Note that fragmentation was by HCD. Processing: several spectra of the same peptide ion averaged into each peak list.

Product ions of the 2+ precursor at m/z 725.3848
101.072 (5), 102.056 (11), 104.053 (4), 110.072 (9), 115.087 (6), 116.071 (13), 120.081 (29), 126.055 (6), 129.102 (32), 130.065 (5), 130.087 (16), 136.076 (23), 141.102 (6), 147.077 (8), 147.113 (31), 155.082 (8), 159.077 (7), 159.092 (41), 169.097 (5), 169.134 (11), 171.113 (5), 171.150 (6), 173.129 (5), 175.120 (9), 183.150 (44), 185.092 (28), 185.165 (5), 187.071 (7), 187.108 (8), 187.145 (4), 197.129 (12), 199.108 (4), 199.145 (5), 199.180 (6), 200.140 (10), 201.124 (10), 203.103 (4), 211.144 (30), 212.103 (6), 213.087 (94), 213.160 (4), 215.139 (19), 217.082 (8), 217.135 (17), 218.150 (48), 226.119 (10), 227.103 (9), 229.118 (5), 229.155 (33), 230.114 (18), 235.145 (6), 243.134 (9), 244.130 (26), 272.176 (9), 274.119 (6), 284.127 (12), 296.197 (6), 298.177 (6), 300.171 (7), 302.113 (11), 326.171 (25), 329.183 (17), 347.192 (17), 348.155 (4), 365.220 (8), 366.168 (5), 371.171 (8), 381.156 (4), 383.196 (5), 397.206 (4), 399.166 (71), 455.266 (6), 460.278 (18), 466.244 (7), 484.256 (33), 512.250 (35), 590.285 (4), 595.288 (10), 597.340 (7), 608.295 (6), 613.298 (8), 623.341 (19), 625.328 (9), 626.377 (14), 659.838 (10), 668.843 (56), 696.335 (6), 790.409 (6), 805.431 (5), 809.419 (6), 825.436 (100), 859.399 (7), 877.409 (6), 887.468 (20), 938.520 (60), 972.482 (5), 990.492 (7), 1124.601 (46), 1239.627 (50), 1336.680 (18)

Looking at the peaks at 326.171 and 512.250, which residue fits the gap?
A gap of 186.079 fits tryptophan (W), residue mass 186.079.

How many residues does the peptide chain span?
12 amino acid residues.

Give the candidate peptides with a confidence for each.
IPDWLTTYLEAK
Est. probability: 99%
Other contenders: none close

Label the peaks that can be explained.
y1 at 147.113 | y2 at 218.150 | y3 at 347.192 | y4 at 460.278 | y5 at 623.341 | y7 at 825.436 | y8 at 938.520 | y9 at 1124.601 | y10 at 1239.627 | y11 at 1336.680 | y11^2 at 668.843 | b2 at 211.144 | b3 at 326.171 | b4 at 512.250 | b8 at 990.492 | y1-H2O at 129.102 | y1-NH3 at 130.087 | y2-H2O at 200.140 | y2-NH3 at 201.124 | y3-H2O at 329.183 | y11-H2O^2 at 659.838 | b7-H2O at 809.419 | b8-H2O at 972.482 | a2 at 183.150 | a3 at 298.177 | a4 at 484.256 | int. PD-CO at 185.092 | int. LT-CO at 187.145 | int. LT-H2O at 197.129 | int. TT at 203.103 | int. PD at 213.087 | int. LT at 215.139 | int. LE at 243.134 | int. WL-CO at 272.176 | int. DW-CO at 274.119 | int. WL at 300.171 | int. DW at 302.113 | int. TTY-H2O at 348.155 | int. TTY at 366.168 | int. PDW at 399.166 | int. PDWLT at 613.298 | immonium E at 102.056 | immonium Y at 136.076 | immonium W at 159.092

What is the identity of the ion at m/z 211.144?
m/z 211.144 is b2: the first 2 residues (IP), charge 1+.

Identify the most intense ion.
The signal at m/z 825.436 is annotated y7: the last 7 residues (TTYLEAK), charge 1+.